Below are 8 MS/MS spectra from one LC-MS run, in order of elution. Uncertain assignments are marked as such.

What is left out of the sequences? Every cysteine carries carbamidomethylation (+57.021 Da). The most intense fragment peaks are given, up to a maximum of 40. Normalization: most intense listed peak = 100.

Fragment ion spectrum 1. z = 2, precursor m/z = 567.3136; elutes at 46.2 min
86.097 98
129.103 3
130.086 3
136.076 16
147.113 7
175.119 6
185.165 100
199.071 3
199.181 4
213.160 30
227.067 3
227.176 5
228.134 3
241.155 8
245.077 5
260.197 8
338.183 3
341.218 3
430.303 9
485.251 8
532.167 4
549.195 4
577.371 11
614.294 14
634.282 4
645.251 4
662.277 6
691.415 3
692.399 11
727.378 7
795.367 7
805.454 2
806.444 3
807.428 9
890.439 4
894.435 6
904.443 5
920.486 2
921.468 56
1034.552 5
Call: VINDN[Deamidated]FGIIK 0.90; or VIN[Deamidated]DNFGIIK 0.05
Too few site-determining ions to place the modification firmly.
Matched peaks (top candidate):
86.097 98 immonium L/I
129.103 3 y1-H2O
130.086 3 y1-NH3
136.076 16 none
147.113 7 y1
175.119 6 none
185.165 100 a2
199.071 3 none
199.181 4 II-CO internal
213.160 30 b2
227.067 3 none
227.176 5 II internal
228.134 3 IN internal
241.155 8 none
245.077 5 none
260.197 8 y2
338.183 3 none
341.218 3 none
430.303 9 y4
485.251 8 none
532.167 4 none
549.195 4 none
577.371 11 y5
614.294 14 none
634.282 4 none
645.251 4 none
662.277 6 none
691.415 3 none
692.399 11 y6
727.378 7 none
795.367 7 none
805.454 2 none
806.444 3 none
807.428 9 y7
890.439 4 none
894.435 6 none
904.443 5 y8-NH3
920.486 2 none
921.468 56 y8
1034.552 5 y9

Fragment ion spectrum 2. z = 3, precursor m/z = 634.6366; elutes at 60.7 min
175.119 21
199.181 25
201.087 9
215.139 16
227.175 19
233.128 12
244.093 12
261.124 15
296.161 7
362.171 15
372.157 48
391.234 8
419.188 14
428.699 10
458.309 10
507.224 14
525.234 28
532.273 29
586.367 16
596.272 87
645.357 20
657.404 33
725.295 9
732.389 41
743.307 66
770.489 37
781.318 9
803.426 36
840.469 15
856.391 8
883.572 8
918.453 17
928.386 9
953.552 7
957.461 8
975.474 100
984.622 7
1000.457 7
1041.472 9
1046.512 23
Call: [Delta:H(2)C(2)]-YATYAM[Oxidation]LAGDASILDER 0.85
Matched peaks:
175.119 21 y1
199.181 25 IL-CO internal
201.087 9 none
215.139 16 none
227.175 19 IL internal
233.128 12 a2
244.093 12 AGD internal
261.124 15 b2
296.161 7 none
362.171 15 b3
372.157 48 none
391.234 8 none
419.188 14 y3
428.699 10 none
458.309 10 none
507.224 14 b4-H2O
525.234 28 b4
532.273 29 y4
586.367 16 none
596.272 87 b5
645.357 20 y5
657.404 33 none
725.295 9 b6-H2O
732.389 41 y6
743.307 66 b6
770.489 37 none
781.318 9 none
803.426 36 y7
840.469 15 none
856.391 8 b7
883.572 8 none
918.453 17 y8
928.386 9 none
953.552 7 none
957.461 8 y9-H2O
975.474 100 y9
984.622 7 none
1000.457 7 none
1041.472 9 none
1046.512 23 y10

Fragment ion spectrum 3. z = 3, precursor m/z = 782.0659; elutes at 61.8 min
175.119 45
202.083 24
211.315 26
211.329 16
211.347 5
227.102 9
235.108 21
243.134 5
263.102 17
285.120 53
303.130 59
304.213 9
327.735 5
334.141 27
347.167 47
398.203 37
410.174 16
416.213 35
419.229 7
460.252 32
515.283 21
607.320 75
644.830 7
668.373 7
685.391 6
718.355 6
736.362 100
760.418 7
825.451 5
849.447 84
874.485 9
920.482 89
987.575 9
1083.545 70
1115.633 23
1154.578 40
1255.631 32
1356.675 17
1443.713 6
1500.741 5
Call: SNTIVGLGTGSTTAYALEFIGDR picked at isotope +1 0.99
Matched peaks:
175.119 45 y1
202.083 24 b2
211.315 26 none
211.329 16 none
211.347 5 none
227.102 9 none
235.108 21 AY internal
243.134 5 LE internal
263.102 17 none
285.120 53 b3-H2O
303.130 59 b3
304.213 9 none
327.735 5 none
334.141 27 none
347.167 47 y3
398.203 37 b4-H2O
410.174 16 none
416.213 35 b4
419.229 7 AYAL internal
460.252 32 y4
515.283 21 b5
607.320 75 y5
644.830 7 none
668.373 7 none
685.391 6 b7
718.355 6 y6-H2O
736.362 100 y6
760.418 7 none
825.451 5 b9-H2O
849.447 84 y7
874.485 9 none
920.482 89 y8
987.575 9 none
1083.545 70 y9
1115.633 23 none
1154.578 40 y10
1255.631 32 y11
1356.675 17 y12
1443.713 6 y13
1500.741 5 y14

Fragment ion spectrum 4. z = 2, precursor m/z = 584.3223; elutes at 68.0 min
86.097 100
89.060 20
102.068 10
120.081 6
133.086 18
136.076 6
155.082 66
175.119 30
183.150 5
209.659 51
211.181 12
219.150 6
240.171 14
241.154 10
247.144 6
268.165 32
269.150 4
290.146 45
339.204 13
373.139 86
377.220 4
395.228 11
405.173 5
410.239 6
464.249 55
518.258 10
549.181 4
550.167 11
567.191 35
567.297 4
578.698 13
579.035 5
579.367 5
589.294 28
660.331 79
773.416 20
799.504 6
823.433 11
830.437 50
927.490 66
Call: [Formyl]-VLPGIAALDDR 0.85
Matched peaks:
86.097 100 immonium L/I
89.060 20 none
102.068 10 none
120.081 6 none
133.086 18 none
136.076 6 none
155.082 66 PG internal
175.119 30 y1
183.150 5 none
209.659 51 none
211.181 12 none
219.150 6 none
240.171 14 none
241.154 10 b2
247.144 6 none
268.165 32 LPG internal
269.150 4 none
290.146 45 y2
339.204 13 PGIA internal
373.139 86 none
377.220 4 b4-H2O
395.228 11 b4
405.173 5 y3
410.239 6 PGIAA internal
464.249 55 y9++
518.258 10 y4
549.181 4 none
550.167 11 none
567.191 35 none
567.297 4 none
578.698 13 none
579.035 5 none
579.367 5 none
589.294 28 y5
660.331 79 y6
773.416 20 y7
799.504 6 none
823.433 11 none
830.437 50 y8
927.490 66 y9

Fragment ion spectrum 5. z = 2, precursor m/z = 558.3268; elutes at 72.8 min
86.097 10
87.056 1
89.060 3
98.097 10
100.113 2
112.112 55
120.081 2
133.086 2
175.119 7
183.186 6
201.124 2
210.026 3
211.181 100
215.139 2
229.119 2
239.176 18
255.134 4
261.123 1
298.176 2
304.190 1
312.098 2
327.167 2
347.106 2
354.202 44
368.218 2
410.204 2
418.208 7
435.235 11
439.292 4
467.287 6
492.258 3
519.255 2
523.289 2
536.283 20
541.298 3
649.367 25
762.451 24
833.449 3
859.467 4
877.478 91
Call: [Delta:H(2)C(2)]-VIDLLTPYR 0.85
Matched peaks:
86.097 10 immonium L/I
87.056 1 none
89.060 3 none
98.097 10 a1
100.113 2 none
112.112 55 none
120.081 2 none
133.086 2 none
175.119 7 y1
183.186 6 none
201.124 2 ID-CO internal
210.026 3 none
211.181 100 a2
215.139 2 LT internal
229.119 2 ID internal
239.176 18 b2
255.134 4 none
261.123 1 PY internal
298.176 2 none
304.190 1 none
312.098 2 none
327.167 2 none
347.106 2 none
354.202 44 b3
368.218 2 none
410.204 2 none
418.208 7 y3-NH3
435.235 11 y3
439.292 4 a4
467.287 6 b4
492.258 3 none
519.255 2 y4-NH3
523.289 2 none
536.283 20 y4
541.298 3 none
649.367 25 y5
762.451 24 y6
833.449 3 none
859.467 4 y7-H2O
877.478 91 y7

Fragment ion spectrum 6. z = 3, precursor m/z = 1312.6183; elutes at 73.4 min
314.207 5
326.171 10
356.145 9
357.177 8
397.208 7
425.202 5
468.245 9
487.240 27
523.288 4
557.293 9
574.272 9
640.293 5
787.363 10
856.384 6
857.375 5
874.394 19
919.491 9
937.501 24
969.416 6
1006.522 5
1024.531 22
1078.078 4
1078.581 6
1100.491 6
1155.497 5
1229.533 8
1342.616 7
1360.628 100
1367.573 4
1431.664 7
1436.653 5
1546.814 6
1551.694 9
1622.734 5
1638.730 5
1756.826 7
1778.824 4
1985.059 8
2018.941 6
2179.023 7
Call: SLLQDPPSVSPPSAAVSEDDWPDLAPPTETNFSPEEI picked at isotope +1 0.90
Matched peaks:
314.207 5 b3
326.171 10 PDL internal
356.145 9 PEE internal
357.177 8 LQD internal
397.208 7 PDLA internal
425.202 5 PPTE internal
468.245 9 PPSVS internal
487.240 27 y4
523.288 4 PPSAAV internal
557.293 9 b5
574.272 9 y5
640.293 5 PPTETN internal
787.363 10 none
856.384 6 none
857.375 5 none
874.394 19 none
919.491 9 b9-H2O
937.501 24 b9
969.416 6 none
1006.522 5 b10-H2O
1024.531 22 b10
1078.078 4 none
1078.581 6 none
1100.491 6 none
1155.497 5 none
1229.533 8 none
1342.616 7 y12-H2O
1360.628 100 y12
1367.573 4 none
1431.664 7 y13
1436.653 5 none
1546.814 6 b16
1551.694 9 none
1622.734 5 none
1638.730 5 none
1756.826 7 y16
1778.824 4 none
1985.059 8 none
2018.941 6 none
2179.023 7 b21

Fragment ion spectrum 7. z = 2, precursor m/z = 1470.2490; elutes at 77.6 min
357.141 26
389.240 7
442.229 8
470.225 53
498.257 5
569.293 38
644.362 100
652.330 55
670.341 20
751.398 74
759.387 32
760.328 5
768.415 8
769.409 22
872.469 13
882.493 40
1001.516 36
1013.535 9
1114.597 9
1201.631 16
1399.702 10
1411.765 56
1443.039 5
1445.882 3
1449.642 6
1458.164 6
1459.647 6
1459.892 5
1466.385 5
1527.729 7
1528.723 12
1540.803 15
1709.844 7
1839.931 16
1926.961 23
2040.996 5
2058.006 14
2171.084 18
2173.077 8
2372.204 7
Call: [Delta:H(2)C(2)]-SADGLVTVLMSGNQEPLSIEIDPSALEK 0.90
Matched peaks:
357.141 26 b4
389.240 7 y3
442.229 8 a5
470.225 53 b5
498.257 5 PSALE internal
569.293 38 b6
644.362 100 y6
652.330 55 b7-H2O
670.341 20 b7
751.398 74 b8-H2O
759.387 32 y7
760.328 5 none
768.415 8 none
769.409 22 b8
872.469 13 y8
882.493 40 b9
1001.516 36 y9
1013.535 9 b10
1114.597 9 y10
1201.631 16 y11
1399.702 10 none
1411.765 56 y13
1443.039 5 none
1445.882 3 none
1449.642 6 none
1458.164 6 none
1459.647 6 none
1459.892 5 none
1466.385 5 none
1527.729 7 none
1528.723 12 b15
1540.803 15 y14
1709.844 7 none
1839.931 16 y17
1926.961 23 y18
2040.996 5 y19-NH3
2058.006 14 y19
2171.084 18 y20
2173.077 8 none
2372.204 7 none

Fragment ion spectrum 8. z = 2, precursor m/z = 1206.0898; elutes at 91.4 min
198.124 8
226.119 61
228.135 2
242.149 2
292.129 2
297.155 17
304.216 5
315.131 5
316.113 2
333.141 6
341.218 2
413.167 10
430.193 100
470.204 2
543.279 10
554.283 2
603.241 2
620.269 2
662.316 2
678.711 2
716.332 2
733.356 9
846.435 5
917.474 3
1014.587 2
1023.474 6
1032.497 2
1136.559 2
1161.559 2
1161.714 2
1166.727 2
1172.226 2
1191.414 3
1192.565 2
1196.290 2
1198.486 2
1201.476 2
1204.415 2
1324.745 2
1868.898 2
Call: IQYQEALADFDSFLNLLPQAS[Formyl] 0.40
Matched peaks:
198.124 8 PQ-CO internal
226.119 61 PQ internal
228.135 2 LN internal
242.149 2 b2
292.129 2 QY internal
297.155 17 PQA internal
304.216 5 none
315.131 5 y3-H2O
316.113 2 y3-NH3
333.141 6 y3
341.218 2 LNL internal
413.167 10 y4-NH3
430.193 100 y4
470.204 2 none
543.279 10 y5
554.283 2 none
603.241 2 none
620.269 2 none
662.316 2 b5
678.711 2 none
716.332 2 b6-NH3
733.356 9 b6
846.435 5 b7
917.474 3 b8
1014.587 2 none
1023.474 6 none
1032.497 2 b9
1136.559 2 none
1161.559 2 b10-H2O
1161.714 2 none
1166.727 2 none
1172.226 2 none
1191.414 3 none
1192.565 2 none
1196.290 2 none
1198.486 2 none
1201.476 2 none
1204.415 2 none
1324.745 2 none
1868.898 2 b16

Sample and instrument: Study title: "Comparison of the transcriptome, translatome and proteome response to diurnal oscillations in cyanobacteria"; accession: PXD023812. The sample analysed here came from Synechocystis sp. PCC 6803 substr. GT-I. Cleaved with trypsin. Fragmentation by HCD; spectra measured on Q Exactive HF.